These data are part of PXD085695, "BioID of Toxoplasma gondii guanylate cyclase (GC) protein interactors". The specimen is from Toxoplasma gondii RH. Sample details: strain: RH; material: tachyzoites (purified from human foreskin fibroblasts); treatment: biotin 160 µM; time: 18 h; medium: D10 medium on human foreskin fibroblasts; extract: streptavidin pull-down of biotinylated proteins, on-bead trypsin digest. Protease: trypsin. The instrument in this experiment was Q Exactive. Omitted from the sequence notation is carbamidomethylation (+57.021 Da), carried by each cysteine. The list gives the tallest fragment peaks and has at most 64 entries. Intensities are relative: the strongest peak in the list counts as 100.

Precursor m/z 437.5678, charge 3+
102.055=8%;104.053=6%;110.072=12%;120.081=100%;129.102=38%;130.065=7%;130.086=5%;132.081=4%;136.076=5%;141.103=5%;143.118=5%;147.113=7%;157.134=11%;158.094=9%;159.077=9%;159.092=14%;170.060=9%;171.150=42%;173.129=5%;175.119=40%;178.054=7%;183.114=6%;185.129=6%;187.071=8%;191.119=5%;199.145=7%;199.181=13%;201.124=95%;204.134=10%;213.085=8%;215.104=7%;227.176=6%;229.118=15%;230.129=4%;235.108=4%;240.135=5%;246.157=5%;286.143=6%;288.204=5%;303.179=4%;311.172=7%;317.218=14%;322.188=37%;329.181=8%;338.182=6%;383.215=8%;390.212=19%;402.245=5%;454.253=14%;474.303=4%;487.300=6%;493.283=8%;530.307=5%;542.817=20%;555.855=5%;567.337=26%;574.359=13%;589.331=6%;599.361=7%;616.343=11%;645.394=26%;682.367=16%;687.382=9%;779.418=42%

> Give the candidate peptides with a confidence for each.
  VVDAFPDLAHAR (99%)

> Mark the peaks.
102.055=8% n/a;104.053=6% n/a;110.072=12% imm. H;120.081=100% imm. F;129.102=38% n/a;130.065=7% n/a;130.086=5% n/a;132.081=4% n/a;136.076=5% n/a;141.103=5% n/a;143.118=5% n/a;147.113=7% n/a;157.134=11% n/a;158.094=9% y1-17;159.077=9% n/a;159.092=14% n/a;170.060=9% n/a;171.150=42% a2;173.129=5% n/a;175.119=40% y1;178.054=7% n/a;183.114=6% n/a;185.129=6% n/a;187.071=8% n/a;191.119=5% n/a;199.145=7% b2;199.181=13% n/a;201.124=95% n/a;204.134=10% n/a;213.085=8% n/a;215.104=7% n/a;227.176=6% n/a;229.118=15% n/a;230.129=4% n/a;235.108=4% n/a;240.135=5% n/a;246.157=5% y2;286.143=6% internal VDA;288.204=5% n/a;303.179=4% n/a;311.172=7% n/a;317.218=14% n/a;322.188=37% internal LAH;329.181=8% n/a;338.182=6% n/a;383.215=8% y3;390.212=19% y7(2+);402.245=5% n/a;454.253=14% y4;474.303=4% n/a;487.300=6% n/a;493.283=8% n/a;530.307=5% n/a;542.817=20% n/a;555.855=5% n/a;567.337=26% y5;574.359=13% n/a;589.331=6% n/a;599.361=7% n/a;616.343=11% n/a;645.394=26% n/a;682.367=16% y6;687.382=9% n/a;779.418=42% y7

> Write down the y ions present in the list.
y1, y2, y3, y4, y5, y6 and y7.

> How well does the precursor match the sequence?
Calculation gives m/z 437.5666, hence an error of +2.8 ppm.